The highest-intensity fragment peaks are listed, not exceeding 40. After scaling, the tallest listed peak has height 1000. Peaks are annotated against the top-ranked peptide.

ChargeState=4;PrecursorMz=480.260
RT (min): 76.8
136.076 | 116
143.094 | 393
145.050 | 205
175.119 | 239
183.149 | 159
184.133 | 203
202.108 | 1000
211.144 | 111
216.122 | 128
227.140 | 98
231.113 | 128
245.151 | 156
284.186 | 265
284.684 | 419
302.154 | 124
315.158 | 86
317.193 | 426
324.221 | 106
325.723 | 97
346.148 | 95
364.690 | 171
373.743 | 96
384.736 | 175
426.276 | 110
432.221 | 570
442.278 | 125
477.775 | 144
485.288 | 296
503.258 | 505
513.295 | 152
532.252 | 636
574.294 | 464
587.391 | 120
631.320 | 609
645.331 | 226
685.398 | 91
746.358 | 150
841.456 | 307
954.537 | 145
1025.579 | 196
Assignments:
ion	m/z
y1	175.12
y3	317.19
y4	432.22
y5	503.26
y6	574.29
y7	645.33
b4	532.25
b5	631.32
b6(2+)	364.69
b7	841.46
b8	954.54
b8(2+)	477.78
b9	1025.58
b9(2+)	513.30
internal PI-CO	183.15
internal PI	211.14
imm. Y	136.08
Candidate: YRPDVPILAFTAAADAAR, probability 0.99
Mods: none
Molecular formula: C87H136N24O25
Calculated mass: 1917.0108 Da
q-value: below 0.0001
Protein match: Pyruvate kinase (Esi_0349_0012, D7FYR2)

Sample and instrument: Derived from Ectocarpus siliculosus. Sample conditions: strain: Ec32; material: histones from isolated nuclei; extract: acid-extracted histones, SDS-PAGE gel band, protease digest. Enzymatic digestion was performed using trypsin. The instrument was Q Exactive HF-X, and the fragmentation method was HCD.